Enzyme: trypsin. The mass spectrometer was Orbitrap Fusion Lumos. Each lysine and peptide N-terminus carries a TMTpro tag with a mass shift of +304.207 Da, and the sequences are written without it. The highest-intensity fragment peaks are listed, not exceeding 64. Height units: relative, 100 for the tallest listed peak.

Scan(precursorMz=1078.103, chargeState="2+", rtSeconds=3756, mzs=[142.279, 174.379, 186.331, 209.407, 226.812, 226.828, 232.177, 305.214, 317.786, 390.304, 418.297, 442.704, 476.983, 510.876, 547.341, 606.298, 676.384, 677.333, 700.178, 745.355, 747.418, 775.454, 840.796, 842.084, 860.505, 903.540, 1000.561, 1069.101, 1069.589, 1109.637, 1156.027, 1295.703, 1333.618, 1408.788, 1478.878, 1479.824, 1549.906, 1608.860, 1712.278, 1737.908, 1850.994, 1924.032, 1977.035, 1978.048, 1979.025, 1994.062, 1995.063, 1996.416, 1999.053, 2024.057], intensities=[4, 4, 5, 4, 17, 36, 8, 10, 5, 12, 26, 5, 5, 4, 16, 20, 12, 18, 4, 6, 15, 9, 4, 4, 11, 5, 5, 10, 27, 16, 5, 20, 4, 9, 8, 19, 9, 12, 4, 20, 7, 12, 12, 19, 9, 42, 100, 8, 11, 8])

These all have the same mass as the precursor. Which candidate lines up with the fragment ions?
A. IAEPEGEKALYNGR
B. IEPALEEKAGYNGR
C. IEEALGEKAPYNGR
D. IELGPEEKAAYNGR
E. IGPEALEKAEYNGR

The answer is C.

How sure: 0.99
Interpreted peaks: tag ion (305.21), a1 (390.30), b1 (418.30), b2 (547.34), y5 (606.30), b3 (676.38), y6 (677.33), b4 (747.42), b9^2 (775.45), b5 (860.51), precursor-H2O^2 (1069.10), precursor-NH3^2 (1069.59), y7 (1109.64), y9 (1295.70), y10 (1408.79), b8 (1478.88), y11 (1479.82), b9 (1549.91), y12 (1608.86), y13 (1737.91)